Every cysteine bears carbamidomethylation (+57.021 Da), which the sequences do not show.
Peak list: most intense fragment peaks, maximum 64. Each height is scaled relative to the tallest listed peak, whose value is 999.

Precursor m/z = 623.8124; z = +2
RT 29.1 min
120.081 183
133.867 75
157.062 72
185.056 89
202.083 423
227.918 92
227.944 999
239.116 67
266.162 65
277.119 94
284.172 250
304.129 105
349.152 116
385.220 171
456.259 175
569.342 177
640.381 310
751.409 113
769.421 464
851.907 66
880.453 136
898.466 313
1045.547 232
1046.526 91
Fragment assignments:
ion	m/z
y2 +HK	284.17
y3 +T	385.22
y4 +A	456.26
y5 +L	569.34
y6 +A	640.38
y7 +E	769.42
y8 +E	898.47
b2 +SN	202.08
b3 +F	349.15
y2-H2O	266.16
y7-H2O	751.41
y8-H2O	880.45
b2-NH3	185.06
internal TH	239.12
internal FE	277.12
imm(F)	120.08
What it could be:
#1 SNFEEALATHK | 90%
Formula: C54H83N15O19 | Calculated mass: 1245.5990 Da | Precursor mass error: +9.0 ppm | Explained intensity: 64% | Bond coverage: 8 of 10 | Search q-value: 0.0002 | From protein: Protein disulfide-isomerase (P4HB, G5BJ77) | Precursor neutral mass: 1245.610 Da | Residues the ladder does not order: S1-N2, H10-K11

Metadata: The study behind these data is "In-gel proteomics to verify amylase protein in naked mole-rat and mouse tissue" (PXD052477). The study's record names Mus musculus and Heterocephalus glaber. Experimental condition: extract: in-gel tryptic digest. Digestion was done with trypsin. Measured on Orbitrap Exploris 480 (HCD).